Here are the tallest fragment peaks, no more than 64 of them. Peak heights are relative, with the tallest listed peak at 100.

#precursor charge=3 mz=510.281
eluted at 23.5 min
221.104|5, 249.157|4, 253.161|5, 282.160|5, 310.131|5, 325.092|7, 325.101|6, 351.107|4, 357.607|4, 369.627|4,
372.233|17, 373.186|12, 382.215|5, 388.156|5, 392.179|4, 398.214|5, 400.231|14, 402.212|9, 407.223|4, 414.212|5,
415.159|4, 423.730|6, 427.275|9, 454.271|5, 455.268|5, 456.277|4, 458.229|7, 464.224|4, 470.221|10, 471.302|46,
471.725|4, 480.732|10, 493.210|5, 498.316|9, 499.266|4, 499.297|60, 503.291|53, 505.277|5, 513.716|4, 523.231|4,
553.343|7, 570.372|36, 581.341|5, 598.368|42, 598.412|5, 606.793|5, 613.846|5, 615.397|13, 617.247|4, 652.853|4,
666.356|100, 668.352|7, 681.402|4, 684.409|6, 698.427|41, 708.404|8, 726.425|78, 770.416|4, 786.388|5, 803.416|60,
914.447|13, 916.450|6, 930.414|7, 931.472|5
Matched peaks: 503.291 is y4, 666.356 is y5 +Y, 803.416 is y6 +H, 402.212 is y6^2+, 931.472 is y7 +Q, 400.231 is b4, 499.297 is b5 +V, 598.368 is b6 +V, 726.425 is b7 +Q, 373.186 is y3-NH3, 786.388 is y6-NH3, 914.447 is y7-NH3, 282.160 is b3-NH3, 382.215 is b4-H2O, 581.341 is b6-NH3, 708.404 is b7-H2O, 423.730 is b8-NH3^2+, 372.233 is a4, 471.302 is a5, 570.372 is a6, 698.427 is a7, 414.212 is internal HYL
Peptide call: RAATVVQHYLNTR
Est. probability: 99%
Mods: none
Monoisotopic mass: 1527.8270 Da
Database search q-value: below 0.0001

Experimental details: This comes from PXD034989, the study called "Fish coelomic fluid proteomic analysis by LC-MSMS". The proteins had been digested by trypsin. Which instrument? timsTOF Pro.